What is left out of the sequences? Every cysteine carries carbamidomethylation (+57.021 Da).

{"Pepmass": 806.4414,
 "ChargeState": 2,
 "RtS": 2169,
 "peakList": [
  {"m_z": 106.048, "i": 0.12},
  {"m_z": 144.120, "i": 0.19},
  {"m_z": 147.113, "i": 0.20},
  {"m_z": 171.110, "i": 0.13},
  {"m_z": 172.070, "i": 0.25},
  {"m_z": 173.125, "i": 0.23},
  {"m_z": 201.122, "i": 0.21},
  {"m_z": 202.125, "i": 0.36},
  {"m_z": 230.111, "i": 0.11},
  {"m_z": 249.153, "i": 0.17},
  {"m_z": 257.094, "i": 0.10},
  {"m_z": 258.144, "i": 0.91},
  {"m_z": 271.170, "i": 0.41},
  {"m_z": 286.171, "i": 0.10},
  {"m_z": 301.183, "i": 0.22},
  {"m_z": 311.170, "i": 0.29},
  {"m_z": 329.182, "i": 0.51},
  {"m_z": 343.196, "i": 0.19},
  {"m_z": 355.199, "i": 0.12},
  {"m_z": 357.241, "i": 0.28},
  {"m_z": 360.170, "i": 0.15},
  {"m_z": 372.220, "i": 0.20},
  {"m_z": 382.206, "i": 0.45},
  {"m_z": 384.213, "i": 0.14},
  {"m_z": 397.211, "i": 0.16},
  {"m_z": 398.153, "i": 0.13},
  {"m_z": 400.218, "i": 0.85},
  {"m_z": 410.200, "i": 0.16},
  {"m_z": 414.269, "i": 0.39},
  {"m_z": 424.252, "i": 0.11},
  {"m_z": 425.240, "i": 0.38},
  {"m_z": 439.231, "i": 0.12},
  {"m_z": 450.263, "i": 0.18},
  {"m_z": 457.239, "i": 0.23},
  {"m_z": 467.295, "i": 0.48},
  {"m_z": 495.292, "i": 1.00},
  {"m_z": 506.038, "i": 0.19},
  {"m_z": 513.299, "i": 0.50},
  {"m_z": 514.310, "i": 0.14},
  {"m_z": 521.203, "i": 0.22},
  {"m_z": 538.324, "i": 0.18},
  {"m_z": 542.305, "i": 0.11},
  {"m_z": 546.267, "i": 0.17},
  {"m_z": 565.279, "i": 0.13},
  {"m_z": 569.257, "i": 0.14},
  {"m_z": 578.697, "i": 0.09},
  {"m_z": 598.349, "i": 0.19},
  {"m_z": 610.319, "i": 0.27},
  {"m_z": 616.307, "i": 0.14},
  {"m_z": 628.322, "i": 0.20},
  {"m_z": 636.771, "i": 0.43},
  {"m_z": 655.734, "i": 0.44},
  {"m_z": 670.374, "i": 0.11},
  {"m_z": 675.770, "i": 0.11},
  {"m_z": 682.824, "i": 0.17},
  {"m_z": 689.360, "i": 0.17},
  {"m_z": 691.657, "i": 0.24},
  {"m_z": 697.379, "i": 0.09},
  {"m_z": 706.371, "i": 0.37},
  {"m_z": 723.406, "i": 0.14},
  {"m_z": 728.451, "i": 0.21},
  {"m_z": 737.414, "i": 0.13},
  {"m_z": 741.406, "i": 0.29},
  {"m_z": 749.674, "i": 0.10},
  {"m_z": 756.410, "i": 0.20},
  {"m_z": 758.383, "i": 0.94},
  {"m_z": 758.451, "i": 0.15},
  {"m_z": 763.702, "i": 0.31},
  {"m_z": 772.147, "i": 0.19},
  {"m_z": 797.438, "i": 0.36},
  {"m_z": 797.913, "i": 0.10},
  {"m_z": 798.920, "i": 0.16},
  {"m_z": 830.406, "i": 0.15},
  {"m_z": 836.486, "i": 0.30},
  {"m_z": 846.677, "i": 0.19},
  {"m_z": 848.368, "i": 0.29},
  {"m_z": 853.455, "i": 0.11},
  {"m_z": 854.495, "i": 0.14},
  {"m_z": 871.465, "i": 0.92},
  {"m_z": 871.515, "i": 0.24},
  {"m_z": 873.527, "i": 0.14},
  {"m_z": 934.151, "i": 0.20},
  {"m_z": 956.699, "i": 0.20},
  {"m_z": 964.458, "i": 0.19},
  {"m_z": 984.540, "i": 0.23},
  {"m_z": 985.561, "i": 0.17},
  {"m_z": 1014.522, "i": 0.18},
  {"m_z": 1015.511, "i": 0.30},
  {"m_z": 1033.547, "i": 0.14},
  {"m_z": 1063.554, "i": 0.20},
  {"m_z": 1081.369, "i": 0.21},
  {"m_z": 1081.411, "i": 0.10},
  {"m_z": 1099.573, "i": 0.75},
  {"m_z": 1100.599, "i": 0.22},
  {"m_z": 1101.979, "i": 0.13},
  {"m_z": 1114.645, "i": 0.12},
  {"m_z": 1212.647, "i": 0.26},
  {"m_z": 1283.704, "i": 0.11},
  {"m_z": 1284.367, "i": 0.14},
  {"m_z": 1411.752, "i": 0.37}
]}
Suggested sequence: TVGAALDILCPSGPIK (99%)
PTMs: only the fixed ones
Calculated mass: 1610.8702 Da
Precursor error: -1.2 ppm
Matched intensity: 50%
Bond coverage: 12 of 15
Organism: Homo sapiens
Measured neutral mass: 1610.868 Da
Stretches of unproven order: T1-V2, P11-S12, P14-I15
Annotation:
m/z 147.113: y1
m/z 173.125: a2
m/z 201.122: b2
m/z 258.144: b3
m/z 301.183: a4
m/z 311.170: b4-H2O
m/z 329.182: b4
m/z 357.241: y3
m/z 372.220: a5
m/z 382.206: b5-H2O
m/z 400.218: b5
m/z 414.269: y4
m/z 495.292: b6-H2O
m/z 513.299: b6
m/z 598.349: y6
m/z 610.319: b7-H2O
m/z 628.322: b7
m/z 697.379: y14-H2O²⁺
m/z 706.371: y14²⁺
m/z 723.406: b8-H2O
m/z 741.406: b8
m/z 758.383: y7
m/z 797.438: precursor-H2O²⁺
m/z 797.913: precursor-NH3²⁺
m/z 836.486: b9-H2O
m/z 853.455: y8-H2O
m/z 854.495: b9
m/z 871.465: y8
m/z 984.540: y9
m/z 1014.522: b10
m/z 1099.573: y10
m/z 1212.647: y11
m/z 1283.704: y12
m/z 1411.752: y14

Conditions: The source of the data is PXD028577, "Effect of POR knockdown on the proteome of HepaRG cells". The material is from Homo sapiens. Conditions of this sample: strain: HepaRG; material: differentiated HepaRG cells. Peptides were generated by digestion with trypsin. Data acquired on 6550 iFunnel Q-TOF LC/MS.